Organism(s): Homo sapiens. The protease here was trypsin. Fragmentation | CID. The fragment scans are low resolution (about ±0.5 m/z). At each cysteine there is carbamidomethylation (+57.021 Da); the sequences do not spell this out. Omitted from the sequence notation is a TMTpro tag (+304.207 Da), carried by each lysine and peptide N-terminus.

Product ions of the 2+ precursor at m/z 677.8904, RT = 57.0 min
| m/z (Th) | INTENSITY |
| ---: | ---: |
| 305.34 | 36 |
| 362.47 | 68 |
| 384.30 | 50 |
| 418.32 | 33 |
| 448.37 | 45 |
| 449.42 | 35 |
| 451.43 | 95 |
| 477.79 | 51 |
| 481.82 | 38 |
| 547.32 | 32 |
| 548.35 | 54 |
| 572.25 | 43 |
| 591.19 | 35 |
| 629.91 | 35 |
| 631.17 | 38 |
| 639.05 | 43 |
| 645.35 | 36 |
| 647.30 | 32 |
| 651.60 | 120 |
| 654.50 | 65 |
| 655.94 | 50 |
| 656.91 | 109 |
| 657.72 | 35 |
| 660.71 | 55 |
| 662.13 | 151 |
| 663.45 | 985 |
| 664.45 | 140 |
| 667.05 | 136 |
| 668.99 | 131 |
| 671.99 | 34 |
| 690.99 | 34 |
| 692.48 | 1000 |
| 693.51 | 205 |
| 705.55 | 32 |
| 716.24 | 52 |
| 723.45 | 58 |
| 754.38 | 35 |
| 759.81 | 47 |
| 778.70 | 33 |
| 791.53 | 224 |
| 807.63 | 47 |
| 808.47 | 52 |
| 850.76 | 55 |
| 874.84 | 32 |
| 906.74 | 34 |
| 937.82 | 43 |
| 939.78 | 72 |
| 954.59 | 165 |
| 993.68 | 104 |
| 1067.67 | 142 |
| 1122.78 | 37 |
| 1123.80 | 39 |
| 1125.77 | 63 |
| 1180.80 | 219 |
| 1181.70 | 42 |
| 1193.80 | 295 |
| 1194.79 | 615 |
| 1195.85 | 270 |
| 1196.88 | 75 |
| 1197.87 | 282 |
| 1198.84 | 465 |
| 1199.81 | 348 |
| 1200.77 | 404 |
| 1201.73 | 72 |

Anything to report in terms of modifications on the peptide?
No modifications to list.

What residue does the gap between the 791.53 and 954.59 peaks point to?
Gap: 163.06 | Match: tyrosine (Y) | Residue mass: 163.06

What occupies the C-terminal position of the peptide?
Residue: arginine (R).

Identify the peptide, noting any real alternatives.
#1 GSVDQYLLR [99%]

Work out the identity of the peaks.
362.47 is b1 | 384.30 is y3-NH3 | 547.32 is y4-NH3 | 548.35 is b3 | 645.35 is b4-H2O | 663.45 is b4 | 664.45 is b4 M+1 | 668.99 is precursor-H2O 2+ | 692.48 is y5 | 693.51 is y5 M+1 | 791.53 is b5 | 807.63 is y6 | 906.74 is y7 | 954.59 is b6 | 993.68 is y8 | 1067.67 is b7 | 1180.80 is b8 | 1181.70 is b8 M+1

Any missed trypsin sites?
Zero missed sites.

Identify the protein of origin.
E3 ubiquitin-protein ligase RNF169 (RNF169, Q8NCN4), residues 692 to 700.

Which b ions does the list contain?
b1, b3, b4, b5, b6, b7 and b8.

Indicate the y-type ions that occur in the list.
y5, y6, y7 and y8.